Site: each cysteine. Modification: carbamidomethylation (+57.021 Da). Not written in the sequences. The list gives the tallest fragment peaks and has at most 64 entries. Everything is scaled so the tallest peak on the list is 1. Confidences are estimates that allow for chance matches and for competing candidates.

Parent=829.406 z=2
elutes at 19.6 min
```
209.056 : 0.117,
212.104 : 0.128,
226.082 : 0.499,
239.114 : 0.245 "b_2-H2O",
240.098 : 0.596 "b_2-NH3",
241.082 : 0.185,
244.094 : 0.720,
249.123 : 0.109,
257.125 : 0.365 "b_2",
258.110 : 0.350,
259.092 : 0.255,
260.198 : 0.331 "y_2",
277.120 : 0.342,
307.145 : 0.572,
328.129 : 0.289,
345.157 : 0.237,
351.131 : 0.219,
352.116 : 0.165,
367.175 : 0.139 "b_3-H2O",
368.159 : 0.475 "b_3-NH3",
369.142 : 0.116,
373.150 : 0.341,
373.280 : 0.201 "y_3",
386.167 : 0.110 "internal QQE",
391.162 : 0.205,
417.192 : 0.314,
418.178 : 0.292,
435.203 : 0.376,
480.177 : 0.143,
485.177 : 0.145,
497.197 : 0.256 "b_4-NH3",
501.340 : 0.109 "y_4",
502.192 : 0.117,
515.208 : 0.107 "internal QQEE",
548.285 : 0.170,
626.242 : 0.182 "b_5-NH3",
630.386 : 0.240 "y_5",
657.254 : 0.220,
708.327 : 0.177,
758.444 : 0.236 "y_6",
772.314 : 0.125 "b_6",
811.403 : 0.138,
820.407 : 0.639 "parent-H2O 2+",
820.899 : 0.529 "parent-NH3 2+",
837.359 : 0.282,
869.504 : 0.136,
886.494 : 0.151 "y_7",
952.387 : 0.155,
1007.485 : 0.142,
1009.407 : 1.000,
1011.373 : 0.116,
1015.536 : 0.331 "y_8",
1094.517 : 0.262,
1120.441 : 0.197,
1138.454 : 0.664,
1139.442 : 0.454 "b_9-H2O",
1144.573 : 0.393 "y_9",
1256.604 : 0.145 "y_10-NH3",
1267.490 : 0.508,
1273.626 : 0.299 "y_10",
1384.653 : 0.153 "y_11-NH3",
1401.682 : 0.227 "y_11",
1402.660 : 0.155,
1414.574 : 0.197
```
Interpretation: QQQEEEQQEQILK
Estimated probability: 99%
Monoisotopic mass: 1656.7955 Da
Bond coverage: 10 of 12
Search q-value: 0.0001
Residues the ladder does not order: L12-K13

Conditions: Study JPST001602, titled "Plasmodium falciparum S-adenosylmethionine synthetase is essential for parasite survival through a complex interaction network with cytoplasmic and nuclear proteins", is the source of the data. Sample conditions: organism: Plasmodium falciparum; strain: NF54; extract: streptavidin pull-down of biotinylated proteins; method: nanoLC-MS/MS Orbitrap Exploris 480 DDA positive mode. The proteins were cleaved with trypsin. Tandem mass spectra were obtained by HCD.